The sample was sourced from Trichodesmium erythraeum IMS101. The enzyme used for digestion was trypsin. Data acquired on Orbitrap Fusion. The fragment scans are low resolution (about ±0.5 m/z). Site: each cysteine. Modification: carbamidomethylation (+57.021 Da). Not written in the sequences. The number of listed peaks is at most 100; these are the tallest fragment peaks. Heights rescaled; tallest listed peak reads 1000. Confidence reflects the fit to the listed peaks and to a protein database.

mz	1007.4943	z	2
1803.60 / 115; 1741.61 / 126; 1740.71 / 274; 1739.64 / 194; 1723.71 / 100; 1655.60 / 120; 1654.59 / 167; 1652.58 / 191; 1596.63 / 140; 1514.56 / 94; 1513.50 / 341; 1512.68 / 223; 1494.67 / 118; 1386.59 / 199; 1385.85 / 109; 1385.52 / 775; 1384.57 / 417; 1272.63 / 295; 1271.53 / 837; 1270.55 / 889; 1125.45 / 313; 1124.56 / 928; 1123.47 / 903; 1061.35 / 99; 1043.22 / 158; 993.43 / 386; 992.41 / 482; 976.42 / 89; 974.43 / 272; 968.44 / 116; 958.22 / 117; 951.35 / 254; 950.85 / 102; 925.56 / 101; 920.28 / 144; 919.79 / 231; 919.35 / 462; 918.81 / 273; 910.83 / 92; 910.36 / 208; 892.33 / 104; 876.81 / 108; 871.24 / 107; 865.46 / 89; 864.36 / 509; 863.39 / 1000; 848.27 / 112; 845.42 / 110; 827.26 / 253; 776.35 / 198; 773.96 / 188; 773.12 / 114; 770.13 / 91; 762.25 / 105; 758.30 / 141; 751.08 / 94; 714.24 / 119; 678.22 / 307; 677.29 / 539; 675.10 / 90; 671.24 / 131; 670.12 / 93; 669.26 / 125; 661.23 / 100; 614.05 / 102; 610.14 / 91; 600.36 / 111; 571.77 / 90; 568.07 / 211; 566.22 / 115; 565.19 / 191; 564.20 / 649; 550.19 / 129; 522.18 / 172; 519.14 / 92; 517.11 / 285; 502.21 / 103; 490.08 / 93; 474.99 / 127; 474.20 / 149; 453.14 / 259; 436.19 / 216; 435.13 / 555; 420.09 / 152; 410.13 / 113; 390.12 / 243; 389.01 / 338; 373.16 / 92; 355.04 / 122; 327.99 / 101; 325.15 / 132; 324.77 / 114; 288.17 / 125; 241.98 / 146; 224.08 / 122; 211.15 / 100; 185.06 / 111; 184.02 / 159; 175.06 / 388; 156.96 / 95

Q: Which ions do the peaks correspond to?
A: y(1) +R (175.06), y(2) +I (288.17), y(3) +F (435.13), y(4) +E (564.20), y(5) +L (677.29), y(6) +V (776.35), y(7) +S (863.39), y(8) +E (992.41), y(9) +M (1123.47), y(10) +F (1270.55), y(11) +N (1384.57), y(12) +Q (1512.68), y(15) +SGM[Oxidation] (1803.60), y(16) 2+ +P (950.85), b(2) +IP (211.15), b(4) +SG (355.04), b(5) +M[Oxidation] (502.21), y(1)-H2O (156.96), y(7)-H2O (845.42), y(8)-H2O (974.43), y(12)-H2O (1494.67), a(5) (474.20), y(3) isotope (436.19), y(4) isotope (565.19), y(5) isotope (678.22), y(7) isotope (864.36), y(8) isotope (993.43), y(10) isotope (1271.53)

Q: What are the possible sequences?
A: IPSGM[Oxidation]QNFMESVLEFIR
Conf.: 99%

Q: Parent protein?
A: ATP synthase subunit a (atpB, Q112Z1), residues 60 to 76.

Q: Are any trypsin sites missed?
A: No missed cleavages.

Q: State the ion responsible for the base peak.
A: Peak m/z 863.39 -> y(7): the last 7 residues (SVLEFIR), charge 1+.